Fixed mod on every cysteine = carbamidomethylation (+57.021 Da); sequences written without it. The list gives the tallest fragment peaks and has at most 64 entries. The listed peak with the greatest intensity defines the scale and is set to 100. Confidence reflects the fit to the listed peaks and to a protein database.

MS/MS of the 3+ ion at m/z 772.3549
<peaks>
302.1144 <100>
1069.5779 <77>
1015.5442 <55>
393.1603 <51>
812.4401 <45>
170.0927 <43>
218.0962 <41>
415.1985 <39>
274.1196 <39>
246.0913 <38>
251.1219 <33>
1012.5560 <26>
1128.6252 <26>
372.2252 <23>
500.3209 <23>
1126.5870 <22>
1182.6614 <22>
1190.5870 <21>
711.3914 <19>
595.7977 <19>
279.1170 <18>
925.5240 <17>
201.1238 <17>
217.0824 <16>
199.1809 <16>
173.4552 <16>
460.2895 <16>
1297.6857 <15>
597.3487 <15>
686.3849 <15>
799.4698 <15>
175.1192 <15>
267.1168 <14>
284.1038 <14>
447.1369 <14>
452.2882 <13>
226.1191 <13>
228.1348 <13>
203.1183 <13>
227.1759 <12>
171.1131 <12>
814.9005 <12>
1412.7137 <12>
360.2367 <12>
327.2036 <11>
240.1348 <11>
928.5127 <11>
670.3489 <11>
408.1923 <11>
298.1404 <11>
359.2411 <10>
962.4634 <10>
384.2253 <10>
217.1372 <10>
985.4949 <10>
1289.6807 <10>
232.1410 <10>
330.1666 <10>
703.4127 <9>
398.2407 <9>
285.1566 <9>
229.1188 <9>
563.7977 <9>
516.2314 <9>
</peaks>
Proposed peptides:
1. NMFMYSEDDLGSITNHTALR	99%
Molecular formula: C98H151N27O34S2
Calculated mass: 2314.0358 Da
Cleavages seen: 15 of 19
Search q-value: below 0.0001
Stretches of unproven order: N1-M2, M4-Y5, S6-E7, A18-L19
Ions assigned:
<peaks>
302.1144 <100> ?
1069.5779 <77> y10+
1015.5442 <55> ?
393.1603 <51> b3+
812.4401 <45> y7+
170.0927 <43> ?
218.0962 <41> a2+
415.1985 <39> ?
274.1196 <39> ?
246.0913 <38> b2+
251.1219 <33> ?
1012.5560 <26> y9+
1128.6252 <26> ?
372.2252 <23> ?
500.3209 <23> ?
1126.5870 <22> ?
1182.6614 <22> y11+
1190.5870 <21> ?
711.3914 <19> y6+
595.7977 <19> ?
279.1170 <18> ?
925.5240 <17> y8+
201.1238 <17> ?
217.0824 <16> ?
199.1809 <16> ?
173.4552 <16> ?
460.2895 <16> y4+
1297.6857 <15> y12+
597.3487 <15> y5+
686.3849 <15> ?
799.4698 <15> ?
175.1192 <15> y1+
267.1168 <14> ?
284.1038 <14> ?
447.1369 <14> internal SEDD
452.2882 <13> ?
226.1191 <13> ?
228.1348 <13> ?
203.1183 <13> ?
227.1759 <12> ?
171.1131 <12> ?
814.9005 <12> y15++
1412.7137 <12> y13+
360.2367 <12> ?
327.2036 <11> ?
240.1348 <11> ?
928.5127 <11> ?
670.3489 <11> ?
408.1923 <11> ?
298.1404 <11> ?
359.2411 <10> y3+
962.4634 <10> ?
384.2253 <10> ?
217.1372 <10> ?
985.4949 <10> ?
1289.6807 <10> ?
232.1410 <10> ?
330.1666 <10> ?
703.4127 <9> ?
398.2407 <9> ?
285.1566 <9> ?
229.1188 <9> ?
563.7977 <9> ?
516.2314 <9> ?
</peaks>

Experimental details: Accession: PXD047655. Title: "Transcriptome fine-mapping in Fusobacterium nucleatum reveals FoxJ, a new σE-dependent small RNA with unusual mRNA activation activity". The sample was obtained from Fusobacterium nucleatum subsp. nucleatum ATCC 23726. The sample: strain: ATCC 23726; material: cells; genome: NZ_CP028109.1. The proteins were cleaved with trypsin. Precursors were fragmented using HCD; instrument: Orbitrap Fusion.